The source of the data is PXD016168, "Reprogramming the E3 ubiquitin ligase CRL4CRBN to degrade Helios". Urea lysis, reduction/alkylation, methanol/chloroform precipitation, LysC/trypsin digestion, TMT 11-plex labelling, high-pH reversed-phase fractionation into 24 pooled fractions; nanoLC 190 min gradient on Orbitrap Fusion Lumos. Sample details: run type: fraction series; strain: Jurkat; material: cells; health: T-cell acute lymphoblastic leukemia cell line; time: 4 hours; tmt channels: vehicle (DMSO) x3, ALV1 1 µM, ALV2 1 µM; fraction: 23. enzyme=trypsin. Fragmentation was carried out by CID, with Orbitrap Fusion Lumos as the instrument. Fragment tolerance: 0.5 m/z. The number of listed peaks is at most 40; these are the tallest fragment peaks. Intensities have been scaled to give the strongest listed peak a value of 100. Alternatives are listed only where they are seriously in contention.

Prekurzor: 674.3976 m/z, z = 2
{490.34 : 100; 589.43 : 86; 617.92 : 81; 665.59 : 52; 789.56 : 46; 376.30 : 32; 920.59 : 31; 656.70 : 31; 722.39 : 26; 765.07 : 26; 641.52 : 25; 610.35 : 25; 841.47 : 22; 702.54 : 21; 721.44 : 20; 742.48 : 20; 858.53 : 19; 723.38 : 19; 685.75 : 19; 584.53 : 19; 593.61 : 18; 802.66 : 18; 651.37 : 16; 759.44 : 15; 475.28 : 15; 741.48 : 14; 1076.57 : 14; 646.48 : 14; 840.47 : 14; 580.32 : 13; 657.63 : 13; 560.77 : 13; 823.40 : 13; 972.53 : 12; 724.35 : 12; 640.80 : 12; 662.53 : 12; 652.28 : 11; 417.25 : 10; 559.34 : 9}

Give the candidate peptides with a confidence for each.
LNSLMSLVNK(tmt)
Reliability: firm

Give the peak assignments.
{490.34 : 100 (y2); 589.43 : 86 (y3); 617.92 : 81 (y9^2+); 665.59 : 52 (p-18^2+); 789.56 : 46 (y5); 376.30 : 32 (y1); 920.59 : 31 (y6); 656.70 : 31 (?); 722.39 : 26 (?); 765.07 : 26 (?); 641.52 : 25 (?); 610.35 : 25 (?); 841.47 : 22 (b8-17); 702.54 : 21 (y4); 721.44 : 20 (?); 742.48 : 20 (b7-17); 858.53 : 19 (b8); 723.38 : 19 (?); 685.75 : 19 (?); 584.53 : 19 (?); 593.61 : 18 (?); 802.66 : 18 (?); 651.37 : 16 (?); 759.44 : 15 (b7); 475.28 : 15 (?); 741.48 : 14 (b7-18); 1076.57 : 14 (?); 646.48 : 14 (b6); 840.47 : 14 (b8-18); 580.32 : 13 (?); 657.63 : 13 (?); 560.77 : 13 (?); 823.40 : 13 (?); 972.53 : 12 (b9); 724.35 : 12 (?); 640.80 : 12 (?); 662.53 : 12 (?); 652.28 : 11 (?); 417.25 : 10 (?); 559.34 : 9 (b5)}

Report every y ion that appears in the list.
y1, y2, y3, y4, y5, y6 and y9.

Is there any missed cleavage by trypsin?
None.

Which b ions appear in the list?
b5, b6, b7, b8 and b9.